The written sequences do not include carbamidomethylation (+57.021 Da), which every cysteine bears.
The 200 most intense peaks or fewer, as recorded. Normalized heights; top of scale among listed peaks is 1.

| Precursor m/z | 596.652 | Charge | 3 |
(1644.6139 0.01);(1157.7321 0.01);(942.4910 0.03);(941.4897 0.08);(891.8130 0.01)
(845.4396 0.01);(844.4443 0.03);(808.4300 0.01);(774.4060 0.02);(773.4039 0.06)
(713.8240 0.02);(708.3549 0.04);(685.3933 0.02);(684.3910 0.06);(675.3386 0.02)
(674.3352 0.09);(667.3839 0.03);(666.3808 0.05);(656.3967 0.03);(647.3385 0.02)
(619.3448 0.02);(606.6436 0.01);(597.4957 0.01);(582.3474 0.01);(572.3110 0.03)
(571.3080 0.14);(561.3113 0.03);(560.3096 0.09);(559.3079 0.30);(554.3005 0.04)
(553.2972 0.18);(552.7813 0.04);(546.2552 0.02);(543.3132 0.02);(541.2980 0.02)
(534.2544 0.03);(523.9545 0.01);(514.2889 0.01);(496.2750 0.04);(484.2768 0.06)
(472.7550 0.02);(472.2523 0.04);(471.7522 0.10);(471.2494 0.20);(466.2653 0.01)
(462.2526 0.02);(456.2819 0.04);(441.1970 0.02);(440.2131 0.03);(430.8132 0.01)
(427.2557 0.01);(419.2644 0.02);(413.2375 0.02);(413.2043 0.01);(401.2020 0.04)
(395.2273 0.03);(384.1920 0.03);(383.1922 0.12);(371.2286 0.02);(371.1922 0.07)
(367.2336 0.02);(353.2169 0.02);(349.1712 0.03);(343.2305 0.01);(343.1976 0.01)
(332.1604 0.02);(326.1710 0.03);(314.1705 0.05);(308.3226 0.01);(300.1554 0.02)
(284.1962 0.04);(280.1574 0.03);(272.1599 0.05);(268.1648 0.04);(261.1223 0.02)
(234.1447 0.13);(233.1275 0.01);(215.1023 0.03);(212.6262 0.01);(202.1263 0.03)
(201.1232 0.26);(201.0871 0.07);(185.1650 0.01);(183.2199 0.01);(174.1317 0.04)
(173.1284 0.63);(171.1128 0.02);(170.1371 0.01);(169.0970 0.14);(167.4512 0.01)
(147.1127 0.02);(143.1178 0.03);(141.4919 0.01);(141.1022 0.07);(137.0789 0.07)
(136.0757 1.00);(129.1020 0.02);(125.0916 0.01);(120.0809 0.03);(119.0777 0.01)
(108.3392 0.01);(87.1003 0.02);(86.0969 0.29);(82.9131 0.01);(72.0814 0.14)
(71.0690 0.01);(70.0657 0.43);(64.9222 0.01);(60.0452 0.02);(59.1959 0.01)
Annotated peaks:
- 147.1127: y_1 +K
- 234.1447: y_2 +S
- 349.1712: y_3 +D
- 462.2526: y_4 +L
- 559.3079: y_5 +P
- 280.1574: y_5^2
- 674.3352: y_6 +D
- 773.4039: y_7 +V
- 844.4443: y_8 +A
- 941.4897: y_9 +P
- 471.2494: y_9^2
- 552.7813: y_10^2 +Y
- 201.1232: b_2 +SI
- 272.1599: b_3 +A
- 401.2020: b_4 +E
- 514.2889: b_5 +L
- 571.3080: b_6 +G
- 684.3910: b_7 +I
- 129.1020: y_1-H2O
- 541.2980: y_5-H2O
- 383.1922: b_4-H2O
- 496.2750: b_5-H2O
- 553.2972: b_6-H2O
- 666.3808: b_7-H2O
- 60.0452: a_1
- 173.1284: a_2
- 543.3132: a_6
- 656.3967: a_7
- 141.1022: internal PA-CO
- 143.1178: internal LG-CO
- 169.0970: internal PA
- 171.1128: internal LG
- 201.0871: internal AE
- 215.1023: internal VD
- 233.1275: internal YP-CO
- 261.1223: internal YP
- 268.1648: internal PAV
- 284.1962: internal LGI
- 300.1554: internal ELG
- 314.1705: internal IAE
- 326.1710: internal DPL
- 332.1604: internal YPA
- 371.1922: internal AELG
- 413.2043: internal PLDS
- 413.2375: internal ELGI
- 427.2557: internal IAEL
- 441.1970: internal DPLD
- 70.0657: immonium P
- 72.0814: immonium V
- 86.0969: immonium L/I
- 136.0757: immonium Y
- 71.0690: immonium P isotope
- 87.1003: immonium L/I isotope
- 137.0789: immonium Y isotope
- 174.1317: a_2 isotope
- 202.1263: b_2 isotope
- 384.1920: b_4-H2O isotope
- 471.7522: y_9^2 isotope
- 472.2523: y_9^2 2nd isotope
- 472.7550: y_9^2 3rd isotope
- 554.3005: b_6-H2O isotope
- 560.3096: y_5 isotope
- 561.3113: y_5 2nd isotope
- 572.3110: b_6 isotope
- 667.3839: b_7-H2O isotope
- 675.3386: y_6 isotope
- 685.3933: b_7 isotope
- 774.4060: y_7 isotope
- 942.4910: y_9 isotope
Potential peptides: {"SIAELGIYPAVDPLDSK": 0.99}
Molecular formula: C81H130N18O27
Theoretical neutral mass: 1786.9353 Da
Intensity explained: 89%
Residues the ladder does not order: S1-I2

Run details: Derived from Cryptococcus neoformans VNI. The sample: strain: clinical isolate 2807 (VNI); material: cytoplasmic protein extract of yeast cells; medium: minimal medium. The enzyme used for digestion was trypsin. The instrument in this experiment was Q Exactive HF.